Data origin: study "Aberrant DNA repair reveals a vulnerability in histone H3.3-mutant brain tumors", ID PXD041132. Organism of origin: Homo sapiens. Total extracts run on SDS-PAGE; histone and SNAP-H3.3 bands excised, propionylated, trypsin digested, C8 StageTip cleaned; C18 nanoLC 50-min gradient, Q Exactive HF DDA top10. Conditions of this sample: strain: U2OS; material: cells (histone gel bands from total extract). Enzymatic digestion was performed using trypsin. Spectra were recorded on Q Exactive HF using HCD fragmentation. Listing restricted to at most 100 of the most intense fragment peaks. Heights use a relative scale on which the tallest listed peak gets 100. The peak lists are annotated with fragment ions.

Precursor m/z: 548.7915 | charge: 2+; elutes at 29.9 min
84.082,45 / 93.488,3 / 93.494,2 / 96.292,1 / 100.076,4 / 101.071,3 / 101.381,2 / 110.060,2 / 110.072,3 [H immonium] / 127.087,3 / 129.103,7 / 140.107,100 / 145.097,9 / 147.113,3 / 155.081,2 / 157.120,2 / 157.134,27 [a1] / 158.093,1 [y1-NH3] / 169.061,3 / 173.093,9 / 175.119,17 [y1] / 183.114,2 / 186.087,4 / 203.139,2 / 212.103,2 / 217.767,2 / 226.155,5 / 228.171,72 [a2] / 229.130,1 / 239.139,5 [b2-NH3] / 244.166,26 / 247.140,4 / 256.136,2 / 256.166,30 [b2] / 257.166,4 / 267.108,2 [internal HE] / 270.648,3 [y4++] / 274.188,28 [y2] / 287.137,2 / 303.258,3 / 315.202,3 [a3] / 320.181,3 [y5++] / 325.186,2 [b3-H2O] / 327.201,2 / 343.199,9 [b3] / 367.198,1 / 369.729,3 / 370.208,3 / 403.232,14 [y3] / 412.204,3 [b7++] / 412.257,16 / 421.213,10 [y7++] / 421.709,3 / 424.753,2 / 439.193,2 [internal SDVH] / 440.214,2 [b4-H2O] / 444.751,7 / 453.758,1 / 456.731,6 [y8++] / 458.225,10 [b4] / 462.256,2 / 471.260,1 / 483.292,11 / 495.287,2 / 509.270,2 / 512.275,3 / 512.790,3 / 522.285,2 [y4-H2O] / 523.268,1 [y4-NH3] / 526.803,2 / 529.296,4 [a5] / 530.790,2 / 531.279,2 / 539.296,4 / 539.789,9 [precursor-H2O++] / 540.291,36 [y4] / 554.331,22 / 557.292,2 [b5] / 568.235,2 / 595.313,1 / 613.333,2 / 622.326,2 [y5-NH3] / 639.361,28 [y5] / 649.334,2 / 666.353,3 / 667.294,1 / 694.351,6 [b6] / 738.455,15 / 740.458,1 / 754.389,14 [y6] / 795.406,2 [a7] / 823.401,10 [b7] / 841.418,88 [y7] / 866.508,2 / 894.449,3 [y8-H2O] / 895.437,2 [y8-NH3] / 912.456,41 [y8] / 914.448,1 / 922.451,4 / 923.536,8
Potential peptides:
1. K[Propionyl]ASDVHEVR 75%
2. [Propionyl]-KASDVHEVR 15%
The site of the modification is ambiguous.
Protein match: Pyruvate kinase PKM (PKM, P14618)
Location: 247-255
Species: Homo sapiens
Observed mass: 1095.568 Da